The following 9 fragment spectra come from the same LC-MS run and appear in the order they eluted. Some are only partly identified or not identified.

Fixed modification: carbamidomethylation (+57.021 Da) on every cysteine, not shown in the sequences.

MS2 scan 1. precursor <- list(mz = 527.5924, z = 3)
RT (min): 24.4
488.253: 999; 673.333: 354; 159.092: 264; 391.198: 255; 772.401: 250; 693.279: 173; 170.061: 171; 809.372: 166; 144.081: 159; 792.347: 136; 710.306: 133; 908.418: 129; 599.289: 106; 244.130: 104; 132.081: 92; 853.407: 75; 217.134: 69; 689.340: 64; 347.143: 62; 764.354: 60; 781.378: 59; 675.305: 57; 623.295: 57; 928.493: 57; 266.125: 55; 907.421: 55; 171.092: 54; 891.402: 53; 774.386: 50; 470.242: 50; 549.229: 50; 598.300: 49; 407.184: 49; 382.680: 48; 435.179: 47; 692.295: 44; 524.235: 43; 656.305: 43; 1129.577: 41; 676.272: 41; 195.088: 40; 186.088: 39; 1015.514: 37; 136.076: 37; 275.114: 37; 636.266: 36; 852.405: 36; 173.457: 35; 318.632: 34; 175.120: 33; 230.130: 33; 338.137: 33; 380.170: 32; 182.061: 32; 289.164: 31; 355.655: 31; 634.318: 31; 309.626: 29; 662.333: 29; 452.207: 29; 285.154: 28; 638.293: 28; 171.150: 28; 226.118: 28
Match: WAGHNSGVVGQPFN[-17.0265]K
ID confidence: fair
Explained peaks: 159.092 is Imm-W, 186.088 is internal GQ, 195.088 is internal GH, 226.118 is y2-18, 230.130 is a2, 244.130 is y2, 266.125 is internal AGH, 275.114 is b5-17^2, 285.154 is internal VGQ, 318.632 is b6-17^2, 347.143 is b7-17^2, 355.655 is b7^2, 380.170 is internal AGHN, 391.198 is y3, 452.207 is b4, 470.242 is y4-18, 488.253 is y4, 549.229 is b5-17, 599.289 is y5-17, 656.305 is y6-17, 662.333 is y13^2, 673.333 is y6, 689.340 is y14-17^2, 692.295 is b7-18, 693.279 is b7-17, 710.306 is b7, 772.401 is y7, 781.378 is a8, 792.347 is b8-17, 809.372 is b8, 928.493 is y9, 1015.514 is y10, 1129.577 is y11

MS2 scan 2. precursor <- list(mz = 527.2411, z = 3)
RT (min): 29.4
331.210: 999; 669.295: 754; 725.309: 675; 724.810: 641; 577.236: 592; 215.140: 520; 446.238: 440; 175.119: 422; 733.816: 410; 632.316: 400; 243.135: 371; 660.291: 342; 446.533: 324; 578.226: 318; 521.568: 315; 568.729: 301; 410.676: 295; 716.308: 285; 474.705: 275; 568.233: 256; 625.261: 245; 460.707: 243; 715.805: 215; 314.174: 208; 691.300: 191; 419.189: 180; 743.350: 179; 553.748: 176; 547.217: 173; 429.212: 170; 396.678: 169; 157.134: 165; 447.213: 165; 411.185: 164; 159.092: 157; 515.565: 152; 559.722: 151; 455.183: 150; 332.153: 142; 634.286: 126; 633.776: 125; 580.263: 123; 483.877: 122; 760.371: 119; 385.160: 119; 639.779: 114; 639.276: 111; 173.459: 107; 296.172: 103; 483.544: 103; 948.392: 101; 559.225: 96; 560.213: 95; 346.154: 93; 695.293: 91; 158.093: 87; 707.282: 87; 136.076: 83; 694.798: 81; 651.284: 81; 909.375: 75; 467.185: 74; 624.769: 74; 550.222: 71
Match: LEALPEEQWDGVR + a calcium ion in place of two protons (+37.947 Da) (site open)
ID confidence: good
Organism: Fusobacterium nucleatum
Explained peaks: 158.093 is y1-17, 159.092 is Imm-W, 175.119 is y1, 215.140 is a2, 243.135 is b2, 314.174 is b3, 331.210 is y3, 429.212 is y4-17, 446.238 is y4, 446.533 is y11^3, 521.568 is prec-17^3, 568.233 is y9-18^2, 568.729 is y9-18^2+i, 577.236 is y9^2, 624.769 is y10-18^2, 625.261 is y10-17^2, 632.316 is y5, 633.776 is y10^2, 660.291 is y11-18^2, 669.295 is y11^2, 691.300 is b6, 724.810 is y12-18^2, 725.309 is y12-17^2, 733.816 is y12^2, 743.350 is y6-17, 760.371 is y6, 948.392 is b8

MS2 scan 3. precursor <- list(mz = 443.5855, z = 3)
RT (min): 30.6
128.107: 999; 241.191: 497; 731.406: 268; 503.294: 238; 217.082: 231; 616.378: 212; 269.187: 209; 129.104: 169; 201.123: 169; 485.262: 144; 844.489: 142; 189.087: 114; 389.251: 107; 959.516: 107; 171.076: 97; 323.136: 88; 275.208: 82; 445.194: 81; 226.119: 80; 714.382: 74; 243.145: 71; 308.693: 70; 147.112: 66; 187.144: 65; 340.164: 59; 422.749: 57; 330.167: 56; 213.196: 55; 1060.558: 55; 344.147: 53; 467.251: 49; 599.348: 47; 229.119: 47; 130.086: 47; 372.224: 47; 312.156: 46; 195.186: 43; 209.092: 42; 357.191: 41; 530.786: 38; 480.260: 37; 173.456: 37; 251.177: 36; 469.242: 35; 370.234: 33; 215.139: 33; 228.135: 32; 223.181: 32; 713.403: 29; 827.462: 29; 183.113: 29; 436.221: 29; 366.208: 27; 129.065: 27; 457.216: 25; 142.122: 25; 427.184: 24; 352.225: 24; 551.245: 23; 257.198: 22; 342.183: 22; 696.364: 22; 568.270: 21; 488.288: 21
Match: [+42.0106]-IITDLDLNNKK
ID confidence: tentative
Not ruled out: [+42.0106]-LITDLDLNNKK (tentative)
Explained peaks, assuming the first: 128.107 is a1, 129.104 is y1-18, 130.086 is y1-17, 147.112 is y1, 187.144 is internal IT-28, 189.087 is internal TD-28, 201.123 is internal DL-28, 215.139 is internal IT, 217.082 is internal TD, 228.135 is internal LN, 229.119 is internal DL, 241.191 is a2, 243.145 is internal NK, 251.177 is b2-18, 257.198 is y2-18, 269.187 is b2, 275.208 is y2, 308.693 is y5^2, 312.156 is internal ITD-18, 330.167 is internal ITD, 344.147 is internal DLD, 352.225 is b3-18, 357.191 is internal NNK, 366.208 is y6^2, 370.234 is b3, 372.224 is y3-17, 389.251 is y3, 422.749 is y7^2, 445.194 is internal TDLD, 467.251 is b4-18, 480.260 is y8^2, 485.262 is b4, 503.294 is y4, 530.786 is y9^2, 599.348 is y5-17, 616.378 is y5, 714.382 is y6-17, 731.406 is y6, 827.462 is y7-17, 844.489 is y7, 959.516 is y8, 1060.558 is y9

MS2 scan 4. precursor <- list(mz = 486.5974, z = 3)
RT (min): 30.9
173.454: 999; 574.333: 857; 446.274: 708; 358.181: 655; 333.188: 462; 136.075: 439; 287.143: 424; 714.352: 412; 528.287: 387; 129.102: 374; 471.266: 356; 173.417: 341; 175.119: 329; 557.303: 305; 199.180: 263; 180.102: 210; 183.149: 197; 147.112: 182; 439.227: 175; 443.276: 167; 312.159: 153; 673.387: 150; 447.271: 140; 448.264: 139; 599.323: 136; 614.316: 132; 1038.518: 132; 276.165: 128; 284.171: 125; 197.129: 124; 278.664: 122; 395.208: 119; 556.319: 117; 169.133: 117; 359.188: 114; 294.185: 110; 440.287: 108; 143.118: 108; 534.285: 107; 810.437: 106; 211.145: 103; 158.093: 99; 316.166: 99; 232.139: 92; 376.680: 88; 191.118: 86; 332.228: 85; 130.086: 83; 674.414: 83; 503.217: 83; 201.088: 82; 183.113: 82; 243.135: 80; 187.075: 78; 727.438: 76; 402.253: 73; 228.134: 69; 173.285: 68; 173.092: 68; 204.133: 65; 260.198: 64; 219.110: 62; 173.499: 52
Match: [+42.0106]-IMALGADAVQLGTR
ID confidence: good
Mass error: -0.3 ppm
Backbone bonds with an ion: 11 of 13
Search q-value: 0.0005
Organism: Fusobacterium nucleatum
Explained peaks: 158.093 is y1-17, 175.119 is y1, 228.134 is internal VQ, 276.165 is y2, 278.664 is y5-18^2, 287.143 is b2, 316.166 is y3-17, 333.188 is y3, 358.181 is b3, 446.274 is y4, 471.266 is b4, 528.287 is b5, 556.319 is y5-18, 557.303 is y5-17, 574.333 is y5, 599.323 is b6, 714.352 is b7

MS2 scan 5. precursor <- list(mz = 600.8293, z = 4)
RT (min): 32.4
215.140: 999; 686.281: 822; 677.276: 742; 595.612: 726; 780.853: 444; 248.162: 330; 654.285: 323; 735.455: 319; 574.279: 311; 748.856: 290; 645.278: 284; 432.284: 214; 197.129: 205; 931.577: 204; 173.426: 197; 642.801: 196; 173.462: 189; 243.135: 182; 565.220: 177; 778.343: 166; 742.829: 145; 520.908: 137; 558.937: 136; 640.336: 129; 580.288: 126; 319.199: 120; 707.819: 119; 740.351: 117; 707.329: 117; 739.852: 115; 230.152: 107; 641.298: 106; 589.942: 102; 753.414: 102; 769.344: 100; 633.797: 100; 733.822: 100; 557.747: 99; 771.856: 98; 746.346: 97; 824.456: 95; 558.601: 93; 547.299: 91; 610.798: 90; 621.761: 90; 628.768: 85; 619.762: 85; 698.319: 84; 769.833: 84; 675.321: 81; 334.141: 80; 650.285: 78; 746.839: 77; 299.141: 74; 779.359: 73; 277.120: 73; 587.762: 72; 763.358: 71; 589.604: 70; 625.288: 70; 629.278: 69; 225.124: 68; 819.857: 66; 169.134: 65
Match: unassigned

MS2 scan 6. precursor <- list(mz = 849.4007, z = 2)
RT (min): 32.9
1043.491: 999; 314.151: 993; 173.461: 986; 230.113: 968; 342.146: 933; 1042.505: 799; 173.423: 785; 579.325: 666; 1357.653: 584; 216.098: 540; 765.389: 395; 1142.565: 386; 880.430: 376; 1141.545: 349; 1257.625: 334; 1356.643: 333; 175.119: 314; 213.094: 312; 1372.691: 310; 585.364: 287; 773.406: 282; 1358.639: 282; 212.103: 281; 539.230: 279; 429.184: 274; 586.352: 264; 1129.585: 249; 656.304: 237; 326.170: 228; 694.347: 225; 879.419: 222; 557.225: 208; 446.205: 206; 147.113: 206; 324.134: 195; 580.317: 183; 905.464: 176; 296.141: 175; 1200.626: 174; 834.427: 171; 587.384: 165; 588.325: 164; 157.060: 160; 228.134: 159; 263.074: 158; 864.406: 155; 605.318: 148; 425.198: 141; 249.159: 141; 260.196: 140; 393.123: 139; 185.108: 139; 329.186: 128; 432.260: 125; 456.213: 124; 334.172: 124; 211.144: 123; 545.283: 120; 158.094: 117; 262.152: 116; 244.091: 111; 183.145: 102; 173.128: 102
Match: [+26.0157]-EWSQVYNADFSVAR
ID confidence: good
Mass error: +1.4 ppm
Backbone bonds with an ion: 10 of 13
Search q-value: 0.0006
Organism: Fusobacterium nucleatum
Explained peaks: 158.094 is y1-17, 175.119 is y1, 314.151 is a2, 324.134 is b2-18, 342.146 is b2, 429.184 is b3, 432.260 is y4, 539.230 is b4-18, 557.225 is b4, 579.325 is y5, 656.304 is b5, 694.347 is y6, 765.389 is y7, 879.419 is y8, 1042.505 is y9, 1141.545 is y10, 1356.643 is y12

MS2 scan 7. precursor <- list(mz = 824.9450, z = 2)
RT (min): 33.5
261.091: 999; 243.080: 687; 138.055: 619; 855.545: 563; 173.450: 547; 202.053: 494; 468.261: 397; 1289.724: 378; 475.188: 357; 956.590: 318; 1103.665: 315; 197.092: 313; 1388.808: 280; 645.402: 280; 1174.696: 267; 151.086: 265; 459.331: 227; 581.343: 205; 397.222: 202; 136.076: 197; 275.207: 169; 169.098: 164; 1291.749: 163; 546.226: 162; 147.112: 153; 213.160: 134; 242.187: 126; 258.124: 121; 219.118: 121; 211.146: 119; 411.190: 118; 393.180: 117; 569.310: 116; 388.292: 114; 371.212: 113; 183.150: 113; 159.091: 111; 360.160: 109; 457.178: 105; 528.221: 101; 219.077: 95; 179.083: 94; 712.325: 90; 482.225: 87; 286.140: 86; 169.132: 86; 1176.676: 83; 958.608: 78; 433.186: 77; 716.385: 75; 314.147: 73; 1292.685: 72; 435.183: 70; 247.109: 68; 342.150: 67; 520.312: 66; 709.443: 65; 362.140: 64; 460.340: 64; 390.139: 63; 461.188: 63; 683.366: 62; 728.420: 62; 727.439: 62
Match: [+42.0106]-AM[+15.9949]VDAFTPIWALKK
ID confidence: good
Mass error: +3.6 ppm
Backbone bonds with an ion: 11 of 13
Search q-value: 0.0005
Organism: Fusobacterium nucleatum
Explained peaks: 147.112 is y1, 159.091 is Imm-W, 183.150 is internal PI-28, 197.092 is b2-64, 211.146 is internal PI, 219.118 is internal M[+15.9949]V-28, 242.187 is internal LK, 243.080 is b2-18, 247.109 is internal M[+15.9949]V, 258.124 is internal WA, 261.091 is b2, 275.207 is y2, 286.140 is internal VDA, 342.150 is b3-18, 360.160 is b3, 362.140 is internal M[+15.9949]VD, 388.292 is y3, 397.222 is internal PIW, 411.190 is b4-64, 457.178 is b4-18, 459.331 is y4, 468.261 is internal PIWA, 475.188 is b4, 482.225 is b5-64, 528.221 is b5-18, 546.226 is b5, 581.343 is internal PIWAL, 645.402 is y5, 709.443 is internal PIWALK, 855.545 is y7, 956.590 is y8, 1103.665 is y9, 1174.696 is y10, 1289.724 is y11, 1388.808 is y12

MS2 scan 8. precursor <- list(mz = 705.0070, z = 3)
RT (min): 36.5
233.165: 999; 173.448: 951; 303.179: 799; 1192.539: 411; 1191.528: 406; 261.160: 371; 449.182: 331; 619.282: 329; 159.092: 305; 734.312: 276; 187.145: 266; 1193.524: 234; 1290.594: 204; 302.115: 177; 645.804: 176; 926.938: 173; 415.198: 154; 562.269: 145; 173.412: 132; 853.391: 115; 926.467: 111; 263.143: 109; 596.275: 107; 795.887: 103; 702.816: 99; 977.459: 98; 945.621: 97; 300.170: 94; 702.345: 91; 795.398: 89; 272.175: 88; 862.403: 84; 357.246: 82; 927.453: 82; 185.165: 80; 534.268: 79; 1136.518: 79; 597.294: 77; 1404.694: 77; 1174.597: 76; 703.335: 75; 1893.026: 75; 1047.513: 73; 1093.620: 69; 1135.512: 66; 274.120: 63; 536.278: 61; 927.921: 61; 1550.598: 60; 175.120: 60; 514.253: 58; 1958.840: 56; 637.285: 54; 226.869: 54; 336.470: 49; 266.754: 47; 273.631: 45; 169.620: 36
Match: none found

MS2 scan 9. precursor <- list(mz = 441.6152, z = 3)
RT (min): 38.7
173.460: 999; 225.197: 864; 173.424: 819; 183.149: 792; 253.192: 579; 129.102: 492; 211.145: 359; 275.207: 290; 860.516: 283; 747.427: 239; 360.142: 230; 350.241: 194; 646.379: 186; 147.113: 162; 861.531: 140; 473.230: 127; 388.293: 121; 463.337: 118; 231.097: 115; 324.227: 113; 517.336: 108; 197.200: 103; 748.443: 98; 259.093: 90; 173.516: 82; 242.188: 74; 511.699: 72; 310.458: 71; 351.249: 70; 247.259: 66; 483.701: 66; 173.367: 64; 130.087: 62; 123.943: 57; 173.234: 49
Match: [+26.0157]-ILPILTEEIKK
ID confidence: good
Mass error: +1.3 ppm
Backbone bonds with an ion: 9 of 10
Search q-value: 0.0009
Organism: Fusobacterium nucleatum
Explained peaks: 129.102 is y1-18, 130.087 is y1-17, 147.113 is y1, 225.197 is a2, 253.192 is b2, 275.207 is y2, 324.227 is internal LPI, 350.241 is b3, 360.142 is internal TEE, 388.293 is y3, 517.336 is y4, 646.379 is y5, 747.427 is y6, 860.516 is y7

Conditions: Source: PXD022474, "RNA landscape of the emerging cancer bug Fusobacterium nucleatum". The sample derives from Fusobacterium nucleatum subsp. nucleatum ATCC 23726. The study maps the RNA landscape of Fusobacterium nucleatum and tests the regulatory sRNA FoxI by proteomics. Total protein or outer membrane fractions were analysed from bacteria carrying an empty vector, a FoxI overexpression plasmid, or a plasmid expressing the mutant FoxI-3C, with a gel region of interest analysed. Sample details: strain: ATCC 23726. The protein sample was treated with trypsin for digestion. Instrument: Orbitrap Fusion, HCD.